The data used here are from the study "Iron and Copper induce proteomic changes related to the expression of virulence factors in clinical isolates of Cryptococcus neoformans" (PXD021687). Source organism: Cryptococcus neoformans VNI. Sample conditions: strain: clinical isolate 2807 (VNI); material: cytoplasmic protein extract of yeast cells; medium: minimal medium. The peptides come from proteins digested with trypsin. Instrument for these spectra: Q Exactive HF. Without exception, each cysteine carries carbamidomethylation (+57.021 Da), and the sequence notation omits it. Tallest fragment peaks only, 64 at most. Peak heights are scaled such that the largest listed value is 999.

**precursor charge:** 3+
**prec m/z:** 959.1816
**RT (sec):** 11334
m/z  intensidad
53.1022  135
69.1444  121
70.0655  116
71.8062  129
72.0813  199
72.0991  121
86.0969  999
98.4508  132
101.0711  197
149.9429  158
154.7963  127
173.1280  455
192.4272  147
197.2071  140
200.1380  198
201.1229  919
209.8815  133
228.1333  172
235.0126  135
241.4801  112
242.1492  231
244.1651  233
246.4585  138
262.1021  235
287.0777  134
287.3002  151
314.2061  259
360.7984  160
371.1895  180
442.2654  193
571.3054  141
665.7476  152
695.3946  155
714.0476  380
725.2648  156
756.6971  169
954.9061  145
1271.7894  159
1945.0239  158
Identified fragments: 244.1651 (y2+ +PK); 201.1229 (b2+ +SL); 314.2061 (b3+ +L); 442.2654 (b4+ +Q); 571.3054 (b5+ +E); 173.1280 (a2+); 242.1492 (int(LQ)); 371.1895 (int(LQE)); 70.0655 (imm. P); 72.0813 (imm. V); 86.0969 (imm. L/I); 101.0711 (imm. Q)
Interpretation: SLLQEMGIDYVDLYLLHSPLLFAPK
Certainty: 60%
Measured neutral mass: 2874.523 Da